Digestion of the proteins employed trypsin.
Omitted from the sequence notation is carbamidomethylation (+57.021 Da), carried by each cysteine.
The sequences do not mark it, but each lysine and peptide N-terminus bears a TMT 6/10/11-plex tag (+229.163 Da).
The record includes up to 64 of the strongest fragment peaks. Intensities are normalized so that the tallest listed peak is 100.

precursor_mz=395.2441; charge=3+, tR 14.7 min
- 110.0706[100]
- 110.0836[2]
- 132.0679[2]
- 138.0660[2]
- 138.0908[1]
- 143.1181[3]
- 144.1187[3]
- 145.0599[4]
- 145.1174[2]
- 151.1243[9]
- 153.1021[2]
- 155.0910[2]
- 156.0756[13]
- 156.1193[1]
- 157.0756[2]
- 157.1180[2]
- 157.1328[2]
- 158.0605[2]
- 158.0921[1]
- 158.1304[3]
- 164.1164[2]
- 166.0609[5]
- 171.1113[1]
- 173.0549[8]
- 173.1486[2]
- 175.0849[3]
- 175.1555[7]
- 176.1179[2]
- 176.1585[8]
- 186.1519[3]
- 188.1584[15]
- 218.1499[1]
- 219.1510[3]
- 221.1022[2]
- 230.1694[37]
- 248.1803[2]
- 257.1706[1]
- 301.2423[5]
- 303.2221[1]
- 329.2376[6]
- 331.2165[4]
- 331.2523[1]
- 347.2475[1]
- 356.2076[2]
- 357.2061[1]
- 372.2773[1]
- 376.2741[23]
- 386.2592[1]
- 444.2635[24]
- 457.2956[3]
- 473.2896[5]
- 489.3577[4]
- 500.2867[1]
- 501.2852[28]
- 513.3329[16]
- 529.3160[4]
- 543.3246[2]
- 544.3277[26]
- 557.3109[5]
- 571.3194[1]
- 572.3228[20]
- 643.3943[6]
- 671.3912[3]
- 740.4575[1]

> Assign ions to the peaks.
[(376.2741, "y1 +K"), (513.3329, "y2 +H"), (257.1706, "y2(2+)"), (740.4575, "y5 +GAV"), (329.2376, "b1 +V"), (444.2635, "b2 +N(+0.98)"), (501.2852, "b3 +G"), (572.3228, "b4 +A"), (671.3912, "b5 +V"), (301.2423, "a1"), (473.2896, "a3"), (544.3277, "a4"), (643.3943, "a5"), (143.1181, "internal AV-CO"), (145.0599, "internal N(+0.98)G-CO"), (171.1113, "internal AV"), (173.0549, "internal N(+0.98)G"), (110.0706, "imm. H"), (230.1694, "tag ion")]

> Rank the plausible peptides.
VN(+0.98)GAVHK (99%)

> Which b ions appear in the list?
b1, b2, b3, b4 and b5.